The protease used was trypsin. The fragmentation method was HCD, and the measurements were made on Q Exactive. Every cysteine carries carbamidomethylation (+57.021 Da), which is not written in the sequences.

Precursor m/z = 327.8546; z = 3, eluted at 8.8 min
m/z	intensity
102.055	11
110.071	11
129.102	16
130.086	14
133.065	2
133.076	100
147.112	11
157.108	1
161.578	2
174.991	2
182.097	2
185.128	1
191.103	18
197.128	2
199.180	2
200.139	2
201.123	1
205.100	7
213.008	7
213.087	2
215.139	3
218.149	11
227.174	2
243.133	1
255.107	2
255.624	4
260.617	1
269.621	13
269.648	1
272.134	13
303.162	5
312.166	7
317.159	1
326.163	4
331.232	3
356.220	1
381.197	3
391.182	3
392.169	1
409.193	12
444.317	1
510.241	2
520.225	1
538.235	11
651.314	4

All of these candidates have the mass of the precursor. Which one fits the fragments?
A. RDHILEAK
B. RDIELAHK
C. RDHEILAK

C, sequence RDHEILAK. Ion types: b and y; matched: 5 for A, 2 for B and 11 for C.

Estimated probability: 99%
Explained peaks:
129.102	y1-H2O
130.086	y1-NH3
269.621	b4++
272.134	b2
409.193	b3
538.235	b4
218.149	y2
102.055	immonium E
110.071	immonium H
147.112	y1
205.100	b3++
326.163	b5++
651.314	b5
331.232	y3
391.182	b3-H2O
381.197	a3
200.139	y2-H2O
510.241	a4
255.107	b2-NH3
317.159	b5-H2O++
260.617	b4-H2O++
520.225	b4-H2O
201.123	y2-NH3
392.169	b3-NH3
444.317	y4